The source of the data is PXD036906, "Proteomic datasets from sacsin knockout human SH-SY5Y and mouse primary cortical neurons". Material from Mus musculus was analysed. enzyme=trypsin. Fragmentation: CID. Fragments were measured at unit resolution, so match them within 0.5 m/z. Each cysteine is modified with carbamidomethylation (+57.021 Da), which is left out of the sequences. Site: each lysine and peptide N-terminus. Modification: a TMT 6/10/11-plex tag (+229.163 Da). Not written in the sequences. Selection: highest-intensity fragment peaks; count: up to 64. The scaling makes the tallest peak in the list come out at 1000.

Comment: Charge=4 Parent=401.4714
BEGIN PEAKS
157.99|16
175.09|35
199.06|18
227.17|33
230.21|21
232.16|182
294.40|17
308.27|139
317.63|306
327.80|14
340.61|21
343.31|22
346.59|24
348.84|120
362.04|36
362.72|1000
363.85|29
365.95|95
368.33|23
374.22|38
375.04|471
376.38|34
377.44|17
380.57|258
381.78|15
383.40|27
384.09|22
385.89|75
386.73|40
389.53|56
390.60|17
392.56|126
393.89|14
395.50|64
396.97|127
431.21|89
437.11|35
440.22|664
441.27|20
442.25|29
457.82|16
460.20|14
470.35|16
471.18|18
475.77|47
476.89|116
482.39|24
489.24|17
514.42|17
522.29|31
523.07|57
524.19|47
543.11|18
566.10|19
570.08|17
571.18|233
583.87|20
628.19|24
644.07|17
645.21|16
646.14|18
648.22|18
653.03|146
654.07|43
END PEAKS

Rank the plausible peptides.
KHPESEFDR 0.90

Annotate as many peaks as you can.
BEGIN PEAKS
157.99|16 [none]
175.09|35 [y(1)]
199.06|18 [none]
227.17|33 [none]
230.21|21 [none]
232.16|182 [none]
294.40|17 [none]
308.27|139 [none]
317.63|306 [b(4)+++]
327.80|14 [none]
340.61|21 [none]
343.31|22 [none]
346.59|24 [none]
348.84|120 [none]
362.04|36 [none]
362.72|1000 [b(2)++]
363.85|29 [none]
365.95|95 [none]
368.33|23 [none]
374.22|38 [none]
375.04|471 [none]
376.38|34 [none]
377.44|17 [none]
380.57|258 [none]
381.78|15 [none]
383.40|27 [none]
384.09|22 [none]
385.89|75 [none]
386.73|40 [none]
389.53|56 [none]
390.60|17 [none]
392.56|126 [none]
393.89|14 [none]
395.50|64 [none]
396.97|127 [p-H2O++++]
431.21|89 [y(7)-H2O++]
437.11|35 [y(3)]
440.22|664 [y(7)++]
441.27|20 [none]
442.25|29 [none]
457.82|16 [none]
460.20|14 [none]
470.35|16 [none]
471.18|18 [none]
475.77|47 [b(4)++]
476.89|116 [none]
482.39|24 [none]
489.24|17 [none]
514.42|17 [none]
522.29|31 [none]
523.07|57 [none]
524.19|47 [none]
543.11|18 [none]
566.10|19 [none]
570.08|17 [none]
571.18|233 [none]
583.87|20 [none]
628.19|24 [none]
644.07|17 [none]
645.21|16 [none]
646.14|18 [none]
648.22|18 [none]
653.03|146 [none]
654.07|43 [none]
END PEAKS

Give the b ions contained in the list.
b2 and b4.

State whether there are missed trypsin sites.
Missed cleavages: 1; C-terminal to K1.